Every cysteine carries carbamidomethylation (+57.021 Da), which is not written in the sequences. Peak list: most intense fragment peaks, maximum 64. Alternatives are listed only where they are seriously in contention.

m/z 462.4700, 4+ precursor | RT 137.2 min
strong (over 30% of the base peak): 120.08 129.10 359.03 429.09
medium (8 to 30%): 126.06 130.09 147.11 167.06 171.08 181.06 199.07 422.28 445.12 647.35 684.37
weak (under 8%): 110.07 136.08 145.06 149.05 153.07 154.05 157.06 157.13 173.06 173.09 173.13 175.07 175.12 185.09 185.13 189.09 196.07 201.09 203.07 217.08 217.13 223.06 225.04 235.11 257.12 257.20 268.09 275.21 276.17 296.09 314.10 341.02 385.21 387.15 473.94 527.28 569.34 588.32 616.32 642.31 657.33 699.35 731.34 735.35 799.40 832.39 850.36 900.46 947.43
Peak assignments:
147.11  y1 +K
275.21  y2 +K
422.28  y3 +F
569.34  y4 +F
684.37  y5 +D
799.40  y6 +D
900.46  y7 +T
217.08  b2 +ES
947.43  b9
129.10  y1-H2O
130.09  y1-NH3
257.20  y2-H2O
199.07  b2-H2O
314.10  b3-H2O
189.09  a2
616.32  int. PFRGSA
120.08  imm. F
Potential peptides: {"ESDPFRGSATDDFFKK": 0.99}
Explained intensity: 32% | Bonds covered: 8 of 15 | Species: Homo sapiens | Observed mass: 1845.851 Da | Stretches of unproven order: E1-S2, D3-A9

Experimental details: Biological source: Homo sapiens. Sample conditions: strain: HEK293T; material: cells; method: Q Exactive, data-dependent MS/MS. The proteins had been digested by trypsin. Fragmentation: HCD.